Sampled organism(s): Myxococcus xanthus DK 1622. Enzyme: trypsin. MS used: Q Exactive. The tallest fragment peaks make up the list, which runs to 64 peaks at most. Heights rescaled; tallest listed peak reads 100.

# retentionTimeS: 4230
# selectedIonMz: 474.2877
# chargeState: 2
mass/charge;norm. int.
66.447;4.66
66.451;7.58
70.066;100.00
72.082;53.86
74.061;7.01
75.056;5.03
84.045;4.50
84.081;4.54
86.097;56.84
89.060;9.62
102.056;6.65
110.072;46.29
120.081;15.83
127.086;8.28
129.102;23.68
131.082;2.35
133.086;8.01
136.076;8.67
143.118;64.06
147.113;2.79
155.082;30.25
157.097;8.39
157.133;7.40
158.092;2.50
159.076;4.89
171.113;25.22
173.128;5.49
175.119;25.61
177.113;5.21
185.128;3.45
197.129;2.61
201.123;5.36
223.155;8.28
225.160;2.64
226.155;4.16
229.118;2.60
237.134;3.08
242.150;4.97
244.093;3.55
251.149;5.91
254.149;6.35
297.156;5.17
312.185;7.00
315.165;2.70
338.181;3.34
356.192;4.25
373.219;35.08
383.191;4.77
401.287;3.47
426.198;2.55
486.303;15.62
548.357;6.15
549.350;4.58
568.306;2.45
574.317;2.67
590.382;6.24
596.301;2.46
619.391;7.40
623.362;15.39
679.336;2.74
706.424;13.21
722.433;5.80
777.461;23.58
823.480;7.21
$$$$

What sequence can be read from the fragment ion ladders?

The precursor m/z of 474.2877 at charge 2+ translates to a neutral mass of 946.561 Da.

Reading the y ions from the C-terminus, with water plus a proton (19.018) as the start:
y1 175.119: +156.101 = R
y3 401.287: +226.168 = possibly L/I + L/I
y4 548.357: +147.070 = F
y5 619.391: +71.034 = A
y6 706.424: +87.033 = S
y7 777.461: +71.037 = A
MH+ exceeds the last y ion by 170.11, corresponding to a gap, perhaps A + V, or G + L/I

b fragments, read from the N-terminus, starting with one proton (1.007):
b2 171.113: +170.106 = a gap, perhaps A + V, or G + L/I
b3 242.150: +71.037 = A

These steps get as far as (170.106 Da)ASAF(226.168 Da)R, leaving the gaps open.

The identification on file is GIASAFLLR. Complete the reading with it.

Gap 170.106 -> GI (170.106)
Gap 226.168 -> LL (226.168)
The peptide's calculated mass is 946.560 Da.

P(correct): 99%
Annotated peaks:
mz,ion
143.118,a2
86.097,imm(L/I)
175.119,y1
171.113,b2
777.461,y7
120.081,imm(F)
706.424,y6
619.391,y5
548.357,y4
242.150,b3
401.287,y3
158.092,y1-NH3